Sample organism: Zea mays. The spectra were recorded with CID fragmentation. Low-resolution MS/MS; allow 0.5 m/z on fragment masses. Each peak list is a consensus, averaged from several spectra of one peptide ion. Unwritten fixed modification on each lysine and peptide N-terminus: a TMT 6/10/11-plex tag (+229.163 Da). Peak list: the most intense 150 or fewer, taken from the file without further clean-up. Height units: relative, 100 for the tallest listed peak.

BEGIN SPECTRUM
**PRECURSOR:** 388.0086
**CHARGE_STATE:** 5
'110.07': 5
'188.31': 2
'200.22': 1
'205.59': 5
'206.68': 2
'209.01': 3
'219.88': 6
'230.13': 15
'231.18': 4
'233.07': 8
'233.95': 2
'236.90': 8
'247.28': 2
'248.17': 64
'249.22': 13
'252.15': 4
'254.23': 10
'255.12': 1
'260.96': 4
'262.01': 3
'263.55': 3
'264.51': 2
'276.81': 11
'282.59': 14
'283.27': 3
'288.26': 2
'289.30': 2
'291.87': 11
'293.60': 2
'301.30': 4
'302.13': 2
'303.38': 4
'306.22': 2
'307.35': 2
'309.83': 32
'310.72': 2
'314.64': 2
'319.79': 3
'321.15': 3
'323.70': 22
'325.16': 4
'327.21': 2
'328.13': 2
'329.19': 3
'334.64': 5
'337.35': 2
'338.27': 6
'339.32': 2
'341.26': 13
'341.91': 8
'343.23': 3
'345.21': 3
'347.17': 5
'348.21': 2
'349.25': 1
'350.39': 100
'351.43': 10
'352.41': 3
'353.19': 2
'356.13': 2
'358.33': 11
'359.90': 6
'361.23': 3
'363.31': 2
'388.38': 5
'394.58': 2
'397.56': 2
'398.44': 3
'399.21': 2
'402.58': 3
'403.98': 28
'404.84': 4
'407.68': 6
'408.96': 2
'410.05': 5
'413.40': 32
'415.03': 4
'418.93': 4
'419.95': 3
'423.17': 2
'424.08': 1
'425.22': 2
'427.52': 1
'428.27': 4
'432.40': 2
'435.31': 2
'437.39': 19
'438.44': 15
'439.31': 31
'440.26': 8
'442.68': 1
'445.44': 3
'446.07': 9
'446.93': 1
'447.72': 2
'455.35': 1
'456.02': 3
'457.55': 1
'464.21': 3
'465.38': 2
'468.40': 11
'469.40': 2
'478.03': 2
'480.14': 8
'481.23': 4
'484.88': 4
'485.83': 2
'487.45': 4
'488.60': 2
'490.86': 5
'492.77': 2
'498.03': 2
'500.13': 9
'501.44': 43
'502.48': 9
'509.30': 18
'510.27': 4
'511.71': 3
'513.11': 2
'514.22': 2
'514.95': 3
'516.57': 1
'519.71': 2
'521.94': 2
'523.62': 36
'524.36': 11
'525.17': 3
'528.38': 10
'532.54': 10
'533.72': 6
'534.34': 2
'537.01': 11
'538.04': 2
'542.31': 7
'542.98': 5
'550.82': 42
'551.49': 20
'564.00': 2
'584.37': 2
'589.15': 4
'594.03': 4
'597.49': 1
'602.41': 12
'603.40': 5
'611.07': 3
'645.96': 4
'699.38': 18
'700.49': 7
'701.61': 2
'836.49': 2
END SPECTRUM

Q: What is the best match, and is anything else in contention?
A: AHAHNLQVHPYTYR
Estimated probability: 99%

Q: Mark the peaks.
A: y(5) 2+ = 350.39 | b(7) 2+ = 501.44 | b(8) 2+ = 550.82 | b(9) 3+ = 413.40 | y(3) = 439.31 | b(4) 2+ = 323.70 | b(6) 2+ = 437.39 | b(3) = 509.30 | y(5) = 699.38 | y(4) = 602.41 | y(7) 2+ = 468.40 | y(8) 2+ = 532.54 | y(3) M+1 = 440.26 | y(5) M+1 = 700.49 | y(2) = 338.27 | y(4) M+1 = 603.40 | immonium H = 110.07 | b(1) = 301.30 | b(3) M+1 = 510.27 | y(6) = 836.49

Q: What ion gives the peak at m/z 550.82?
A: That peak, m/z 550.82, is b(8) 2+: the first 8 residues (AHAHNLQV), charge 2+.